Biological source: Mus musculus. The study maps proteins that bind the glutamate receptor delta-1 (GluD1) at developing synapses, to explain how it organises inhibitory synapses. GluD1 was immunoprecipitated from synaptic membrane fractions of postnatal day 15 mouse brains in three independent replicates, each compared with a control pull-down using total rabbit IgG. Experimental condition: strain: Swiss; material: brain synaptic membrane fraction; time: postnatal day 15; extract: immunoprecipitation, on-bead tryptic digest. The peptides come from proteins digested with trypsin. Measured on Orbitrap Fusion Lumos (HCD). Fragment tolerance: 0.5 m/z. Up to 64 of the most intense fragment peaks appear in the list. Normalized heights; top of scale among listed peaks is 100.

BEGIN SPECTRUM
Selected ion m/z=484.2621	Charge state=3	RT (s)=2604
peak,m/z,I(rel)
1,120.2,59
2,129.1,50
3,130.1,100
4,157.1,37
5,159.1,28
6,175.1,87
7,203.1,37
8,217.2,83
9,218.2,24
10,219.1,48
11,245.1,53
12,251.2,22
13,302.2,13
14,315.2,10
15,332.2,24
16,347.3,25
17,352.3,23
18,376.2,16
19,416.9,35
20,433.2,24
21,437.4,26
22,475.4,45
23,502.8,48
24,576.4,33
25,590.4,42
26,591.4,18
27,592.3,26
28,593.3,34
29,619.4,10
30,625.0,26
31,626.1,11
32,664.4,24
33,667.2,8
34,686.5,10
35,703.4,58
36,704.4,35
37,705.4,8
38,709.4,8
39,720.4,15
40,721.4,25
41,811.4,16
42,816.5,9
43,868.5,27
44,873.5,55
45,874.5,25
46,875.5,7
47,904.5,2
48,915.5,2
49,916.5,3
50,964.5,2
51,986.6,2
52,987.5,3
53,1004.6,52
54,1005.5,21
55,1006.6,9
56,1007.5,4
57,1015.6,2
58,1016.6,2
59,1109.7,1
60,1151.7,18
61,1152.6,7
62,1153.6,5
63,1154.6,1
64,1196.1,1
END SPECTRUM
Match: TTPFMGIIDKTAR
Probability: 99%
Also possible: n/a
PTMs: none; Elemental formula: C64H107N17O19S; Calculated mass: 1449.7650 Da; Species: Mus musculus; Order not fixed by the main ion series: T11-A12
Fragment ions:
175.1	y1
347.3	y3
475.4	y4
590.4	y5
703.4	y6
352.3	y6 2+
816.5	y7
873.5	y8
437.4	y8 2+
1004.6	y9
502.8	y9 2+
1151.7	y10
576.4	y10 2+
625.0	y11 2+
416.9	y11 3+
203.1	b2
157.1	y1-H2O
986.6	y9-H2O
987.5	y9-NH3
667.2	y12-NH3 2+
120.2	immonium F
591.4	y5 isotope
874.5	y8 isotope
1005.5	y9 isotope
1152.6	y10 isotope